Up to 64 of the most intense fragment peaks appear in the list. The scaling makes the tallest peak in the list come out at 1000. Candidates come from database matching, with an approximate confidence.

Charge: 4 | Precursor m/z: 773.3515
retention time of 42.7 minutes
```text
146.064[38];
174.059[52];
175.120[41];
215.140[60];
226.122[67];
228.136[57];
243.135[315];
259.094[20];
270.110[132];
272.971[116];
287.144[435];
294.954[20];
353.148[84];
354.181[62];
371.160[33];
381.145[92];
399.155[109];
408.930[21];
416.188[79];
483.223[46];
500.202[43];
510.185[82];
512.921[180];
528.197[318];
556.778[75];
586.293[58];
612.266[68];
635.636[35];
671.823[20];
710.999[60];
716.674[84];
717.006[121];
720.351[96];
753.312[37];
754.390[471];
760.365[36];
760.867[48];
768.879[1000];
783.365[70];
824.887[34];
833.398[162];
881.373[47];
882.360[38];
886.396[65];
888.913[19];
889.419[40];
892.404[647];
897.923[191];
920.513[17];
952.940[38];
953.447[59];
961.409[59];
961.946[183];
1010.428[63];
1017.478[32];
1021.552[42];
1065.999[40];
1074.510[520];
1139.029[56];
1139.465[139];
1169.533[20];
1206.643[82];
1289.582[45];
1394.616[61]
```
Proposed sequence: [Acetyl]-MLEPGDEEPQQEEPPTESRDPAPGQER
Conf.: confident
Mods: acetylation on the N-terminus | Molecular formula: C127H196N36O52S | Calculated mass: 3089.3520 Da | Intensity explained: 81% | Bonds covered: 16 of 26 | Protein: X antigen family member 3 (XAGE3, Q8WTP9) | Residues: 26-52 | Organism: Homo sapiens | Order not shown by the fragments: G5-E7, P9-Q10, T16-E17, S18-D20, P21-A22, P23-E26
Labelled peaks: 175.120: y1, 586.293: y5, 754.390: y7, 556.778: y10(2+), 671.823: y12(2+), 720.351: y13(2+), 768.879: y14(2+), 512.921: y14(3+), 833.398: y15(2+), 897.923: y16(2+), 961.946: y17(2+), 1074.510: y19(2+), 716.674: y19(3+), 1139.029: y20(2+), 1289.582: y23(2+), 892.404: y24(3+), 174.059: b1, 287.144: b2, 416.188: b3, 760.365: y14-NH3(2+), 824.887: y15-NH3(2+), 888.913: y16-H2O(2+), 952.940: y17-H2O(2+), 953.447: y17-NH3(2+), 1017.478: y18-NH3(2+), 1065.999: y19-NH3(2+), 146.064: a1, 215.140: internal LE-CO, 226.122: internal PQ, 243.135: internal LE, 259.094: internal EE, 270.110: internal PGD, 354.181: internal PQQ, 399.155: internal EPGD, 483.223: internal EPQQ, 528.197: internal PGDEE, 612.266: internal PQQEE, 717.006: y19(3+) M+1, 760.867: y14-NH3(2+) M+1

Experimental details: Species of origin: Homo sapiens. Note that fragmentation was by HCD.